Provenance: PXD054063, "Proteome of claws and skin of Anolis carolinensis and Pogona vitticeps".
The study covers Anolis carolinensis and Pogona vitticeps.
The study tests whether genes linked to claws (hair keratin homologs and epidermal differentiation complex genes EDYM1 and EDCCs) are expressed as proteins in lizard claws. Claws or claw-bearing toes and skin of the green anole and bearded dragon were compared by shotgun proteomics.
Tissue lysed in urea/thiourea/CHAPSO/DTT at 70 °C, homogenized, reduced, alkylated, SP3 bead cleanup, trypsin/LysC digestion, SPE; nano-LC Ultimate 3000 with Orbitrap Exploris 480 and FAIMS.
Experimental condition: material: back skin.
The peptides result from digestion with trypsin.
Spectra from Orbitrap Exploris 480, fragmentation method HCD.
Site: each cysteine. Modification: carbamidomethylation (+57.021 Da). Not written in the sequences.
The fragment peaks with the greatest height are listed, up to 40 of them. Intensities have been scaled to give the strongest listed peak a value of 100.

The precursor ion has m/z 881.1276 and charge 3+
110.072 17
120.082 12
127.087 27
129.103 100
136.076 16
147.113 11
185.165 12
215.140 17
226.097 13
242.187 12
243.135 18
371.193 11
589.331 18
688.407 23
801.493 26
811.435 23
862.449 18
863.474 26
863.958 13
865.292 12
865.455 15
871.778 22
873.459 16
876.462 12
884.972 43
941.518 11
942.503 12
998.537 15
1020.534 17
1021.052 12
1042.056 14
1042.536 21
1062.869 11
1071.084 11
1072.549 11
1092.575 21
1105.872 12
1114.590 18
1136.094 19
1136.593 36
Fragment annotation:
* 120.082 = F immonium
* 136.076 = Y immonium
* 215.140 = a2
* 243.135 = b2
* 371.193 = b3
* 811.435 = y13++
* 876.462 = y14-NH3++
* 884.972 = y14++
* 941.518 = y15++
* 998.537 = y16++
* 1042.056 = y17++
* 1092.575 = y18++
* 1136.094 = y19++
* 1136.593 = y19++ M+1
Proposed peptides:
- LEQSTSNIFSYTNILDERLAK(carb)R | 35%
- anything else | 65%